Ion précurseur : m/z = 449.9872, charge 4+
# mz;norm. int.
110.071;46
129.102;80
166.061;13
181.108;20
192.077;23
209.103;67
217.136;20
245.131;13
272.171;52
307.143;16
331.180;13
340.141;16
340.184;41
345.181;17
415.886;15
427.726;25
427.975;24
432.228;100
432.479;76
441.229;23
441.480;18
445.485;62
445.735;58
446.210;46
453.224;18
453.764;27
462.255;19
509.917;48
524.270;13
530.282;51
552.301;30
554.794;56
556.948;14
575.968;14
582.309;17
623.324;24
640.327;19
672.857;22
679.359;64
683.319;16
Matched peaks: y2+ (307.143), y4+ (582.309), y5+ (679.359), y5++ (340.184), y7++ (453.764), y9++ (554.794), y10++ (623.324), y10+++ (415.886), y11++ (672.857), y13+++ (530.282), y14+++ (575.968), y14++++ (432.228), b2+ (209.103), b3+ (340.141), b4+ (453.224), b5+ (552.301), b6++ (345.181), b8++ (446.210), y1-H2O+ (129.102), a2+ (181.108), parent-H2O++++ (445.485), parent-NH3++++ (445.735), int. MI-CO (217.136), int. MI (245.131), immonium H (110.071), y14++++ isotope (432.479)
Suggested sequence: AHMIVHSDVKPFKC[Carbamidomethyl]K, 99%
Mass error: -1.6 ppm | Explained intensity: 76% | Stretches of unproven order: S7-D8, V9-K10, F12-K13, C14-K15

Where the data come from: The sample: run type: standard. Frag. method: HCD. No biological sample was used; the peptides were synthesised.